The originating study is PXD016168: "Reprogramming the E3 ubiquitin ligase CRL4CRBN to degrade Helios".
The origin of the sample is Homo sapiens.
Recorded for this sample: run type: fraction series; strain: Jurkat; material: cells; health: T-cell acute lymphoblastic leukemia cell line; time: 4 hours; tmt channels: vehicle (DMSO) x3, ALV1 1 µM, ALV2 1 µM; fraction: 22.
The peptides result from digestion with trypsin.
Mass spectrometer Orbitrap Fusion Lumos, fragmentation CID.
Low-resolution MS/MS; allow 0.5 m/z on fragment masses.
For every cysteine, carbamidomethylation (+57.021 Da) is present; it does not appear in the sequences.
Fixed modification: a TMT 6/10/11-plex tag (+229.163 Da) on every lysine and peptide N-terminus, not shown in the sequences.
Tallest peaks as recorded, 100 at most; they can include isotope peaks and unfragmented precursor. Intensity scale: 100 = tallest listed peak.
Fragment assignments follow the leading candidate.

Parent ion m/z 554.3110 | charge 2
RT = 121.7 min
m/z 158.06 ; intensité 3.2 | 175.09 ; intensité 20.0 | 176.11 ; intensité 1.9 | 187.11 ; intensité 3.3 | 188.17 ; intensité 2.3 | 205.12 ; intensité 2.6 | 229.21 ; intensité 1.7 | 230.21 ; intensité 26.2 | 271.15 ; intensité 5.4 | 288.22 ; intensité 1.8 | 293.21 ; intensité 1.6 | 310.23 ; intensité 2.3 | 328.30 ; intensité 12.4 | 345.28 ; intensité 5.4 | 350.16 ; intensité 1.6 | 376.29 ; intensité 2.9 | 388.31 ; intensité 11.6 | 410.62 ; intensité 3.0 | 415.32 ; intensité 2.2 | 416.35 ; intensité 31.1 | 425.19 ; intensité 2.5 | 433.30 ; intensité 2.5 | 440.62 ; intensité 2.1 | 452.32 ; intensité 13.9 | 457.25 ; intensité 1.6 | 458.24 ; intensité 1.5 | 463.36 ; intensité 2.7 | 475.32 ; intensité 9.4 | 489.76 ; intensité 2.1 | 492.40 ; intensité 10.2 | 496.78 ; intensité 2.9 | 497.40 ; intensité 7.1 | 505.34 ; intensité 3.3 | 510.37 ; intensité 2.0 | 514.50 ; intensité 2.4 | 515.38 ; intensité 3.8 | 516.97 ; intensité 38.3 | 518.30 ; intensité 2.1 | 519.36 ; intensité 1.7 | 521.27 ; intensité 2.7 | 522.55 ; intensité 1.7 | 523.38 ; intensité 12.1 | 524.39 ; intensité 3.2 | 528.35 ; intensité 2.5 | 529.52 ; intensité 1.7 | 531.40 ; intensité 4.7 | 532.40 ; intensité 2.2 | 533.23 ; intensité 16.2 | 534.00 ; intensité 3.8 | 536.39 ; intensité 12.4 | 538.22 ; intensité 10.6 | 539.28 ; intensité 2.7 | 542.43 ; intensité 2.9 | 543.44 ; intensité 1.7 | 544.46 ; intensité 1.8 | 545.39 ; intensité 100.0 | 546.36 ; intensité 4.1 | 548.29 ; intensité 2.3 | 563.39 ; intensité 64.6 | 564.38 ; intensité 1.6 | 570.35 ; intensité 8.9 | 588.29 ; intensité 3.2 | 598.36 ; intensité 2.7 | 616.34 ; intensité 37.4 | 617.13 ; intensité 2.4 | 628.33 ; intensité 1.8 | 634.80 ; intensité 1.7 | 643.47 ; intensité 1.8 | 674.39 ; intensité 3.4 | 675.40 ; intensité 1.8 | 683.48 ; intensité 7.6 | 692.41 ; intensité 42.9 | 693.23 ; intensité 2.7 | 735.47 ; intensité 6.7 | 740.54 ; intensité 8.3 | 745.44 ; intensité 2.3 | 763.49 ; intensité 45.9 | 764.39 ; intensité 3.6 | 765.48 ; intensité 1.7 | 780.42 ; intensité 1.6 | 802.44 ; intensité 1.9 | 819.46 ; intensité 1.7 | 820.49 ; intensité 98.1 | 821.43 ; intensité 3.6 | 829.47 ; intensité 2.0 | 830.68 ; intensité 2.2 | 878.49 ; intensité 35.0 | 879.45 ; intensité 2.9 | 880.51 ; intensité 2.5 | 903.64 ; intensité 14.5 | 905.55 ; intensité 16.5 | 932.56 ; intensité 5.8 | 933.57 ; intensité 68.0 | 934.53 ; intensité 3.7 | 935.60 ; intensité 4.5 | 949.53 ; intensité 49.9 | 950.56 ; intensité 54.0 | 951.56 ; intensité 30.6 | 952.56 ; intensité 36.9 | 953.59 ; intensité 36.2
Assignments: 820.49 b5 | 933.57 b6 | 563.39 y5 | 763.49 b4 | 692.41 y6 | 616.34 b3 | 416.35 b1 | 175.09 y1 | 905.55 a6 | 328.30 y3-NH3 | 388.31 a1 | 492.40 y4 | 475.32 y4-NH3 | 735.47 a4 | 345.28 y3 | 934.53 b6 isotope | 821.43 b5 isotope | 764.39 b4 isotope | 674.39 y6-H2O | 693.23 y6 isotope | 598.36 b3-H2O | 745.44 b4-H2O | 288.22 y2 | 564.38 y5 isotope
First choice: WEAFGLR - 99%
Modifications: only the fixed ones
Calculated mass: 1106.6076 Da
Cleavages seen: 6 of 6
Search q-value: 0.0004
Protein match: Midasin (MDN1, Q9NU22)
Organism: Homo sapiens
Observed mass: 1106.607 Da
Residues the ladder does not order: none